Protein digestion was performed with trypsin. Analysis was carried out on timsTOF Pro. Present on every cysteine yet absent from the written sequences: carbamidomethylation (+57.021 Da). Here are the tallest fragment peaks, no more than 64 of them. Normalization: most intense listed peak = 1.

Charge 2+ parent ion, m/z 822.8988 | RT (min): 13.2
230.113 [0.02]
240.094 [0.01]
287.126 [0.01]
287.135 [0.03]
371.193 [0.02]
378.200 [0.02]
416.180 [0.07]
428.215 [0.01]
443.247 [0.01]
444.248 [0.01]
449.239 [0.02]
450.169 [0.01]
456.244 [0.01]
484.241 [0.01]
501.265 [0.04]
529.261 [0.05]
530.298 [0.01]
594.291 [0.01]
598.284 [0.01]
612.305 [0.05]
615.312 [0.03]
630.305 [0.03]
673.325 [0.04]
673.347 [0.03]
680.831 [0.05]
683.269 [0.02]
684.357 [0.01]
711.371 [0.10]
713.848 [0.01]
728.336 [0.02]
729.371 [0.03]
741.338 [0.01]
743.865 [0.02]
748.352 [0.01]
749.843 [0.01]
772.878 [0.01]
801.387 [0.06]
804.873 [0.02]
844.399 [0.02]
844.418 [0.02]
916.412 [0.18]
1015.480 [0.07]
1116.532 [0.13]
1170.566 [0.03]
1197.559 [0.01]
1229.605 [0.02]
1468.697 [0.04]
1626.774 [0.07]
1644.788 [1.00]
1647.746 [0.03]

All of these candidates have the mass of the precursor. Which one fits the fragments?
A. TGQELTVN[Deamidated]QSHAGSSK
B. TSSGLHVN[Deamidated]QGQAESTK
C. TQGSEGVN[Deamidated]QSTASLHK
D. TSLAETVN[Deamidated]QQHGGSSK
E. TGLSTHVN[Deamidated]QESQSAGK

TGQELTVN[Deamidated]QSHAGSSK, choice A. Matched b and y ions per candidate: 17 for A, 1 for B, 3 for C, 2 for D and 2 for E.

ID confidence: 0.99
Peak assignments: y4 (378.200), y5 (449.239), y7 (673.325), y8 (801.387), y9 (916.412), y10 (1015.480), y11 (1116.532), y12 (1229.605), y12²⁺ (615.312), y14²⁺ (743.865), b3 (287.135), b4 (416.180), b5 (529.261), b6 (630.305), b7 (729.371), b8 (844.399), b15²⁺ (749.843), y14-H2O (1468.697), b6-H2O (612.305), b7-H2O (711.371), b15-NH3²⁺ (741.338), a5 (501.265), parent (1644.788), QEL internal (371.193), GQEL internal (428.215), ELTV internal (443.247)